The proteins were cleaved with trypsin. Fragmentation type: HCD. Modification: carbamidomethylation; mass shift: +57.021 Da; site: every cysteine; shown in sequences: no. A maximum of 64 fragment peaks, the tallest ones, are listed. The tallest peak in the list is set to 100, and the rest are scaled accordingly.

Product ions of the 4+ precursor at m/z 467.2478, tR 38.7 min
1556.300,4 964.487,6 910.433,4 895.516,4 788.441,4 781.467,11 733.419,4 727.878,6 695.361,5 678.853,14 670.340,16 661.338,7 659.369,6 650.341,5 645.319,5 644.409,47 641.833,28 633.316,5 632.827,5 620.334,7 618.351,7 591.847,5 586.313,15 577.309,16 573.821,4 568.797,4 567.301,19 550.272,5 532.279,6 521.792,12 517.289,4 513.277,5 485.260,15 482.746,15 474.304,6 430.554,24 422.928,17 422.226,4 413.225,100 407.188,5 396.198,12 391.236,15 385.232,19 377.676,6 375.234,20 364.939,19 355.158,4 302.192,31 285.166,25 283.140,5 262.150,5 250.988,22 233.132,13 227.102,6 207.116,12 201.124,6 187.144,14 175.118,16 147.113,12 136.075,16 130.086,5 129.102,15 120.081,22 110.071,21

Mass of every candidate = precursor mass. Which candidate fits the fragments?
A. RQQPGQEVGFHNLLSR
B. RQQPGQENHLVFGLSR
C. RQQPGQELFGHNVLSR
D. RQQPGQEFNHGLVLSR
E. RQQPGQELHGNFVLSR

Answer: D
b and y ions matched to peaks: 13 for A, 13 for B, 14 for C, 18 for D and 14 for E.

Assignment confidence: confident
Assigned peaks:
ion	m/z
y1	175.118
y2	262.150
y3	375.234
y4	474.304
y6	644.409
y7	781.467
y7++	391.236
y8	895.516
y9++	521.792
y10++	586.313
y11++	650.341
y12++	678.853
y13+++	485.260
b2	285.166
b3	413.225
b3++	207.116
b5	567.301
b6	695.361
y9-NH3++	513.277
y10-H2O++	577.309
y11-NH3++	641.833
y12-NH3++	670.340
b3-NH3	396.198
b5-NH3	550.272
a3	385.232
int LS	201.124
int QPG	283.140
Imm-H	110.071
Imm-F	120.081